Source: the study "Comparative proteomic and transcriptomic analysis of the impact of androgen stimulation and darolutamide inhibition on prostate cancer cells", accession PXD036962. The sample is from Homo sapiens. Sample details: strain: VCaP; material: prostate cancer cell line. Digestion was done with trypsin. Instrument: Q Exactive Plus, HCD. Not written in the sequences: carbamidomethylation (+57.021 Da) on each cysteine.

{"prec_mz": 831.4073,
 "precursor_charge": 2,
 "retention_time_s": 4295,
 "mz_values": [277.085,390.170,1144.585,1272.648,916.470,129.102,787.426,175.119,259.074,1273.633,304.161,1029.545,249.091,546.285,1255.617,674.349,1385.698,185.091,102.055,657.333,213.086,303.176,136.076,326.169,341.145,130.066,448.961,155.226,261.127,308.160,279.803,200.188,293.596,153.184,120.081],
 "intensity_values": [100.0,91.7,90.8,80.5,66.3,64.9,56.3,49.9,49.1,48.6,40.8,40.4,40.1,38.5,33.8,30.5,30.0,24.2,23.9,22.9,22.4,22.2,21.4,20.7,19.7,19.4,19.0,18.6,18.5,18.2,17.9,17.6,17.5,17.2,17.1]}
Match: M[Oxidation]ELQDLELQLEER, probability 99%
PTMs: oxidation on M1
Molecular formula: C69H116N18O27S
Precursor mass error: +1.4 ppm
Share of listed intensity explained: 69%
Observed mass: 1660.800 Da
Residues whose order the peaks leave open: M1-E2, L10-E11
Assigned peaks: {"Imm-E": 102.055, "y1": 175.119, "b2-CH4SO": 213.086, "a2": 249.091, "b2-H2O": 259.074, "b2": 277.085, "y2": 304.161, "b3-CH4SO": 326.169, "b3": 390.170, "y4": 546.285, "y5-NH3": 657.333, "y5": 674.349, "y6": 787.426, "y7": 916.470, "y8": 1029.545, "y9": 1144.585, "y10-NH3": 1255.617, "y10": 1272.648}